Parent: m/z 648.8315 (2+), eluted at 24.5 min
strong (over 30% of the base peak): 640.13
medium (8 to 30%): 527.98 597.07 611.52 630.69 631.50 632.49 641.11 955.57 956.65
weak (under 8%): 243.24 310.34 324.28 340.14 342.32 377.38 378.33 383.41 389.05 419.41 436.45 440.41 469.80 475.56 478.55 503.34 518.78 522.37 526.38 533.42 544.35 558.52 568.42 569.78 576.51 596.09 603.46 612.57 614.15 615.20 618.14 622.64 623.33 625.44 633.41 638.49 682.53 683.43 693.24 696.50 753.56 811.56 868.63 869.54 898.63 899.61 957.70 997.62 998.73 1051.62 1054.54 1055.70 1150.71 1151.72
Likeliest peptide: ELVSDANQH[+57.0215]VK
P(correct): 0.70
Fragment ions:
- b_2, 243.24
- y_8(2+), 478.55
- b_5-H2O, 526.38
- y_9(2+), 527.98
- precursor-H2O(2+), 640.13
- y_6, 753.56
- y_8, 955.57
- y_8 isotope, 956.65
- b_9, 1051.62
- y_9, 1054.54

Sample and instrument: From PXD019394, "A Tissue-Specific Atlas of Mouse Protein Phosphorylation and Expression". Sample: Mus musculus. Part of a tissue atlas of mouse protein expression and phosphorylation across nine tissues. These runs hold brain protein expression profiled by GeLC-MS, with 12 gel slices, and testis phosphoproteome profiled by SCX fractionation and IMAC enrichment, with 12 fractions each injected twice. The sample: run type: fraction series; material: brain; extract: whole proteome, in-gel tryptic digest; fraction: 7. Cleaved with trypsin. Run on LTQ Orbitrap, fragmented with CID. Fragment tolerance: 0.5 m/z.